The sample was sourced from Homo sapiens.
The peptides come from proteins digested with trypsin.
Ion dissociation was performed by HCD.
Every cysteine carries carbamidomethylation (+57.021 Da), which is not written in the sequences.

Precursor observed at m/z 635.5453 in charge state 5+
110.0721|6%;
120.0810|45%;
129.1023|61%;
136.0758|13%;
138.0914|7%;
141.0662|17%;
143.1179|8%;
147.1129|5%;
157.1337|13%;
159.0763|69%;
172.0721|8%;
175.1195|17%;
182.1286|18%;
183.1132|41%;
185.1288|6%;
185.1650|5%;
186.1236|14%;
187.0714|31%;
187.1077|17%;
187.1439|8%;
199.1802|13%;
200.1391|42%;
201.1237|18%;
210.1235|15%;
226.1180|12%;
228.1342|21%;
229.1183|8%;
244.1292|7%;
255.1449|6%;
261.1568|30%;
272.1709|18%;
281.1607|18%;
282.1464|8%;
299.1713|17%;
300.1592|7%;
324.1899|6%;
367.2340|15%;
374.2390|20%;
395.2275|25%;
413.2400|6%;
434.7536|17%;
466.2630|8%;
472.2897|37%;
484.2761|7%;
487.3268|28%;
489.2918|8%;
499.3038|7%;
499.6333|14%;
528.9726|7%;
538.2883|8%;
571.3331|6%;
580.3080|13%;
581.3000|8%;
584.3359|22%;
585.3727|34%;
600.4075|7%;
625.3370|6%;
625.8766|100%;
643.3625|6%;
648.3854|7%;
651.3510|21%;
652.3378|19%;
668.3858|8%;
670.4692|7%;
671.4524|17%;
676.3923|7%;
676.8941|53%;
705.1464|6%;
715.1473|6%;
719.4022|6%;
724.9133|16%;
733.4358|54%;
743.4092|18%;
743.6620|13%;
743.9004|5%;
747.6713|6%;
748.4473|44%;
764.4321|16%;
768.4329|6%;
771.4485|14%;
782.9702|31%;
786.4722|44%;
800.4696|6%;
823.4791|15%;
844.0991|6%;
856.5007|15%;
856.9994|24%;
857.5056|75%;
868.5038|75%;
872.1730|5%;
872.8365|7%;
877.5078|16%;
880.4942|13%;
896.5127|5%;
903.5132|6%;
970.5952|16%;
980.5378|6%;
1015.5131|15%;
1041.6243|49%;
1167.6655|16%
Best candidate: DANGNSFATRLSNIFVIGKGNKPWISLPR with an M+1 precursor, 60% or DAN(+0.98)GNSFATRLSNIFVIGKGNKPWISLPR, 20% or DANGN(+0.98)SFATRLSNIFVIGKGNKPWISLPR, 5%
From protein: Small ribosomal subunit protein eS4, X isoform (RPS4X, P62701) | Position in protein: 212-240 | Taxon: Homo sapiens
Ions assigned (first sequence): {"175.12": "y1", "272.17": "y2", "472.29": "y4", "585.37": "y5", "771.45": "y6", "868.50": "y7", "434.75": "y7^2+", "1167.67": "y10", "584.34": "y10^2+", "648.39": "y11^2+", "676.89": "y12^2+", "733.44": "y13^2+", "489.29": "y13^3+", "782.97": "y14^2+", "856.50": "y15^2+", "571.33": "y15^3+", "872.17": "y23^3+", "187.07": "b2", "255.14": "y2-17", "228.13": "y4-17^2+", "668.39": "y12-17^2+", "724.91": "y13-17^2+", "159.08": "a2", "120.08": "Imm-F", "857.00": "y15^2+ M+1"}